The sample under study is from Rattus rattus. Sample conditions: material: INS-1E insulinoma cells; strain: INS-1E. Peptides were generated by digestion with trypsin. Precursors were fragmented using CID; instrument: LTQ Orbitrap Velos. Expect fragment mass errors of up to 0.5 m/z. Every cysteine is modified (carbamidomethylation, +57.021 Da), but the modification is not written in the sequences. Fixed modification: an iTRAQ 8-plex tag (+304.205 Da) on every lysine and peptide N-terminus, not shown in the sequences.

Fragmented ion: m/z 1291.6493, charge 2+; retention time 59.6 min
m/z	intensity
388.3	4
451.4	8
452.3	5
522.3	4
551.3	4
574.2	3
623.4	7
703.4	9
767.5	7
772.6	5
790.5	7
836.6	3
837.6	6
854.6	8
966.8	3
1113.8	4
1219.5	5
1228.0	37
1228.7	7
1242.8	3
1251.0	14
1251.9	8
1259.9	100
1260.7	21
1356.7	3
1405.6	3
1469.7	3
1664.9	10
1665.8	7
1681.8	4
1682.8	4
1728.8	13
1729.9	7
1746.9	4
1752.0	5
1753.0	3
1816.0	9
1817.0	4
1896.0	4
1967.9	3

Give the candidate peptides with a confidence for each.
  M(ox)VSESPQM(ox)NEFETLTAK, 0.99

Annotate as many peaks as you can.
{"y12 or b12-NH3": 1728.8, "y13": 1816.0, "b5": 854.6, "y1": 451.4, "y3": 623.4, "b4": 767.5, "y5": 837.6, "y13 13C": 1817.0, "y7": 1113.8, "y2": 522.3, "b2": 551.3, "b5-H2O": 836.6, "y9": 1356.7, "y6": 966.8, "b10": 1469.7, "y8": 1242.8}

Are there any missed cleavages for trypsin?
None.

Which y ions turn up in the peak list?
y1, y2, y3, y5, y6, y7, y8, y9 and y13.

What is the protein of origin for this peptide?
Kinesin-like protein KIF21A (Kif21a, D3ZCG2, Rattus norvegicus), residues 253 to 269 (other genes whose proteins hold it: 1).